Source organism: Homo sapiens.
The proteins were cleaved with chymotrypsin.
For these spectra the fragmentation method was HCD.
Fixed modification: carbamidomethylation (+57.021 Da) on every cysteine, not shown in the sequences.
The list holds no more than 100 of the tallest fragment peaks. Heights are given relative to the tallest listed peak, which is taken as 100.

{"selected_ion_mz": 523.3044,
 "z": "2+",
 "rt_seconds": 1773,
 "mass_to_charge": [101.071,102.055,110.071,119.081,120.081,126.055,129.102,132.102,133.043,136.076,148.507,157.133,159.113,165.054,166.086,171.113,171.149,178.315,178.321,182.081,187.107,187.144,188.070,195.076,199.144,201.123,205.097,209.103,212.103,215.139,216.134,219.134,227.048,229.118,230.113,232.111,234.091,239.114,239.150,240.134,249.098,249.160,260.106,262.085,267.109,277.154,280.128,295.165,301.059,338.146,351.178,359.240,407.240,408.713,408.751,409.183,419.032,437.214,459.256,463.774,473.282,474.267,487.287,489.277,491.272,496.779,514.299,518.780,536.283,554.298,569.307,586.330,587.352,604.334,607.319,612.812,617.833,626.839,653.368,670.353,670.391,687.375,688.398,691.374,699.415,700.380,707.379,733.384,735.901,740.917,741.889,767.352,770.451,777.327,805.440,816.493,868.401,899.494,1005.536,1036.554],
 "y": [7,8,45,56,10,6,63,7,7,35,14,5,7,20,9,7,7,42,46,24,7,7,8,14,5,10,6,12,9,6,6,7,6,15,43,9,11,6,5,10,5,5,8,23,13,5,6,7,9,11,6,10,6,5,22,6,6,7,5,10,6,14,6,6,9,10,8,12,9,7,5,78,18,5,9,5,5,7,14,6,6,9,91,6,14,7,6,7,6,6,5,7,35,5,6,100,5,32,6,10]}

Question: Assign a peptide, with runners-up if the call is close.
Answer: TQKTIDRLA (prob. 99%)

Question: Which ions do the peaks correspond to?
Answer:
- 101.071: imm(Q)
- 212.103: b_2-H2O
- 230.113: b_2
- 359.240: y_3
- 408.751: y_7++
- 459.256: b_4
- 463.774: y_8-H2O++
- 474.267: y_4
- 514.299: p-H2O++
- 587.352: y_5
- 670.391: y_6-H2O
- 688.398: y_6
- 816.493: y_7

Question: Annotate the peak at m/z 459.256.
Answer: Ion: b_4. m/z: 459.256. Corresponds to the first 4 residues (TQKT), charge 1+.

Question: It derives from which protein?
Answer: Immunoglobulin alpha-2 heavy chain (P0DOX2), residues 427 to 435 (not unique: other genes encoding it, 1).

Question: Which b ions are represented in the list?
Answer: b2 and b4.